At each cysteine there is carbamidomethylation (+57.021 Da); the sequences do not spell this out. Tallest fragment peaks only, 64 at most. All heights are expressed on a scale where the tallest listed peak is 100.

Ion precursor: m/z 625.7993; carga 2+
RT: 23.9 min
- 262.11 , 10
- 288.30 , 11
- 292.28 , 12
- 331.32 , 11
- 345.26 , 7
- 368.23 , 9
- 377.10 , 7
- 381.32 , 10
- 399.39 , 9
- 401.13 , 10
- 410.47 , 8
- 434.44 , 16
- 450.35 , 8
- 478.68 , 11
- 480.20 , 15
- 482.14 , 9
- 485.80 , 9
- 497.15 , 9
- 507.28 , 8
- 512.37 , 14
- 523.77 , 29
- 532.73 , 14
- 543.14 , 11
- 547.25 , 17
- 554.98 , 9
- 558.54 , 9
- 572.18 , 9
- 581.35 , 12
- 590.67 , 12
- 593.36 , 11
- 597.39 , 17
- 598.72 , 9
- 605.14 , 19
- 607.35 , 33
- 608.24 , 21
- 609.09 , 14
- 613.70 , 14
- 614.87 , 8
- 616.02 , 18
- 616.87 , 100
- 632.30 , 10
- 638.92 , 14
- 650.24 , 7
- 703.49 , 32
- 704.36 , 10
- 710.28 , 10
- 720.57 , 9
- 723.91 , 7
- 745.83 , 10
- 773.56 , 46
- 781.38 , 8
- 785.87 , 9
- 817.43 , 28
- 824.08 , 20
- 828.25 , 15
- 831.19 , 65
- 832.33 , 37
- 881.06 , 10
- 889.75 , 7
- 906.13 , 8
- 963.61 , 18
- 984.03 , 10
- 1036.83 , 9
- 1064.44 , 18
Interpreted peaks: 377.10 = y3 +TEK | 547.25 = y5 +LG | 703.49 = y7 +GV | 963.61 = y9 +ME | 1064.44 = y10 +T | 532.73 = y10++ | 288.30 = b3 +DAT | 605.14 = b6 +MEG | 817.43 = b8 +VL | 401.13 = b4-H2O | 616.87 = prec-H2O++
Suggested sequence: DATMEGVLGTEK (confidence 99%)
Modified residues: none; Chemical formula: C51H87N13O21S; Theoretical neutral mass: 1249.5860 Da; Mass error: -1.6 ppm; Bonds covered: 7 of 11; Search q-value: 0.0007; Neutral mass: 1249.584 Da; Order not shown by the fragments: D1-A2, M4-E5, T10-K12

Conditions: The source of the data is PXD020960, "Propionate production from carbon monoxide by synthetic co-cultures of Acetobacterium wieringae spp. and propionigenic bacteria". The study's record names Acetobacterium wieringae and Anaerotignum neopropionicum DSM 3847. Conditions of this sample: strain: Acetobacterium wieringae strain JM + Anaerotignum neopropionicum DSM 3847; material: cell pellet; treatment: carbon monoxide with 20 mM acetate; medium: basal medium with 1 mM formate, 0.1 g/L yeast extract, 20 mM acetate, CO/N2/CO2 (50:30:20) headspace; time: day 4; extract: SDS lysate, in-gel trypsin digest; fraction: gel slice 2. The peptides result from digestion with trypsin. Data were collected with CID fragmentation on LTQ Orbitrap. Low-resolution MS/MS; allow 0.5 m/z on fragment masses.